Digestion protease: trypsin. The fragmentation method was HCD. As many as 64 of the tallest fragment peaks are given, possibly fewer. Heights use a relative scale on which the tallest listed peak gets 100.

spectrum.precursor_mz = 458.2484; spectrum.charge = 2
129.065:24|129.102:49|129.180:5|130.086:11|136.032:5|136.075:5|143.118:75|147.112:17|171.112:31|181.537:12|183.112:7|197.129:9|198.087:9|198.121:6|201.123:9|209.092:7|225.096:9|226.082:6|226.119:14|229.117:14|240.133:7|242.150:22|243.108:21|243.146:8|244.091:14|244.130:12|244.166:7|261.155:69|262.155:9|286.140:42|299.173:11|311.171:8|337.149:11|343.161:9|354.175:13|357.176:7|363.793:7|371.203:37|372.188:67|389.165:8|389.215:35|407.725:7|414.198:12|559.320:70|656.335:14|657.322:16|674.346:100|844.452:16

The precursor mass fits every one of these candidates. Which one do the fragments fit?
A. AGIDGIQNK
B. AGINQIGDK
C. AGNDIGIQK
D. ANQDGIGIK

Choice A, AGIDGIQNK.

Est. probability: 99%
Ion assignments: 129.065 b2, 129.102 y1-H2O, 130.086 y1-NH3, 143.118 internal GI-CO, 147.112 y1, 171.112 internal GI, 201.123 internal ID-CO, 229.117 internal ID, 242.150 b3, 243.108 internal QN, 243.146 y2-H2O, 244.130 y2-NH3, 261.155 y2, 286.140 internal GID, 299.173 internal GIQ, 343.161 internal GIDG, 357.176 b4, 371.203 y3-H2O, 372.188 y3-NH3, 389.215 y3, 414.198 b5, 559.320 y5, 656.335 y6-H2O, 657.322 y6-NH3, 674.346 y6, 844.452 y8